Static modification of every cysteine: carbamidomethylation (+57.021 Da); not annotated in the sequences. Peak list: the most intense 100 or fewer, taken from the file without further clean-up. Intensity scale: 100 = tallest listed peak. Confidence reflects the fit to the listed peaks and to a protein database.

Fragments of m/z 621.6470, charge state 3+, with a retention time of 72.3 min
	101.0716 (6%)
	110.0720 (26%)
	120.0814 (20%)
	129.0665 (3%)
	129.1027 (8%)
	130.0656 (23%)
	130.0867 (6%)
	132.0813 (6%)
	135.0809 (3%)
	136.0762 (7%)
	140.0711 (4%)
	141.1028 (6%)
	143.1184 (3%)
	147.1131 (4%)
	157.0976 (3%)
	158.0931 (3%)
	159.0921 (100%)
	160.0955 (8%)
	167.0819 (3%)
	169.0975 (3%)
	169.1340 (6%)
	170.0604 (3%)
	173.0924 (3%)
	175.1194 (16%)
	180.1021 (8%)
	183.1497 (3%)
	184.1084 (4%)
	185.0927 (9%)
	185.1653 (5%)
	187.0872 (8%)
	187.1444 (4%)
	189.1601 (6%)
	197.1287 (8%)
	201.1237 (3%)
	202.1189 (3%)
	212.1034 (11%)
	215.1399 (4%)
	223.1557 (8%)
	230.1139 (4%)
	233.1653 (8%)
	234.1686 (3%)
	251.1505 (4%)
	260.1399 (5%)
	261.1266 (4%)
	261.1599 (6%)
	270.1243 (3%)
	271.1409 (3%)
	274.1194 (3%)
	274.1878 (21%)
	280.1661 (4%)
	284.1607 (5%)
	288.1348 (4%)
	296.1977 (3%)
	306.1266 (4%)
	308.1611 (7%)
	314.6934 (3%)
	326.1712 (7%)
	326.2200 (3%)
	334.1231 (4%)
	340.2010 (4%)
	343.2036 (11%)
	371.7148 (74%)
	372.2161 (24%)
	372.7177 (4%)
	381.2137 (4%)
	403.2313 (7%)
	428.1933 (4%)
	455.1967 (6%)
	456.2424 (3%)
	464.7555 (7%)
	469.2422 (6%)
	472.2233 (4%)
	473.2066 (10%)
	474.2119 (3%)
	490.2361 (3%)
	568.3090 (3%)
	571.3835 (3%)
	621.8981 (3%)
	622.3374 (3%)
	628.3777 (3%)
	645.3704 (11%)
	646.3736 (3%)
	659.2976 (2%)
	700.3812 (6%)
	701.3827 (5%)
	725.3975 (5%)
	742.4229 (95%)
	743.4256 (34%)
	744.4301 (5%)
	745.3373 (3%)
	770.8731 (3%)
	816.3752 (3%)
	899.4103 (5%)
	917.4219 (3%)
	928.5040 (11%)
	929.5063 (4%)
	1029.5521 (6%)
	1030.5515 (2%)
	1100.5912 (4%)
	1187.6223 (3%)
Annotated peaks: [(101.0716, "a1"), (158.0931, "y1-NH3"), (159.0921, "immonium W"), (160.0955, "immonium W+i"), (173.0924, "int. AT"), (175.1194, "y1"), (187.1444, "int. TL-CO"), (197.1287, "int. TL-H2O"), (202.1189, "y3²⁺"), (212.1034, "b2-H2O"), (215.1399, "int. TL"), (230.1139, "b2"), (260.1399, "int. TW-CO"), (261.1266, "int. LM[+15.9949]"), (270.1243, "int. TW-H2O"), (274.1194, "int. WS"), (274.1878, "y2"), (288.1348, "int. TW"), (306.1266, "int. M[+15.9949]W-CO"), (326.1712, "b3-NH3"), (334.1231, "int. M[+15.9949]W"), (340.2010, "int. PK[+114.0429]"), (343.2036, "b3"), (371.7148, "y5²⁺"), (372.2161, "y5²⁺+i"), (372.7177, "y5²⁺+2i"), (403.2313, "y3"), (456.2424, "y6-NH3²⁺"), (464.7555, "y6²⁺"), (469.2422, "int. PK[+114.0429]E"), (472.2233, "b4-H2O"), (473.2066, "b4-NH3"), (474.2119, "b4-NH3+i"), (490.2361, "b4"), (568.3090, "int. PK[+114.0429]EV"), (645.3704, "y4"), (646.3736, "y4+i"), (725.3975, "y5-NH3"), (742.4229, "y5"), (743.4256, "y5+i"), (744.4301, "y5+2i"), (745.3373, "b6-H2O"), (816.3752, "b7-H2O"), (917.4219, "b8-H2O"), (928.5040, "y6"), (929.5063, "y6+i"), (1029.5521, "y7"), (1030.5515, "y7+i"), (1100.5912, "y8"), (1187.6223, "y9")]
Proposed sequence: QTLM[+15.9949]WSATWPK[+114.0429]EVR
Confidence in the match: very high
Modifications: oxidation on M4 and a diglycine remnant of ubiquitin on K11 | Chemical formula: C83H127N23O24S | Error: +2.5 ppm | Intensity explained: 67% | Backbone bonds with an ion: 12 of 13 | Neutral mass: 1861.919 Da

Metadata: The sample was obtained from Homo sapiens. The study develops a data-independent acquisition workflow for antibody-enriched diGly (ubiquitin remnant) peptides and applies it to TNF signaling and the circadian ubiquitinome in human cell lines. The protein sample was treated with trypsin for digestion. Instrument: Q Exactive (fragmentation by HCD).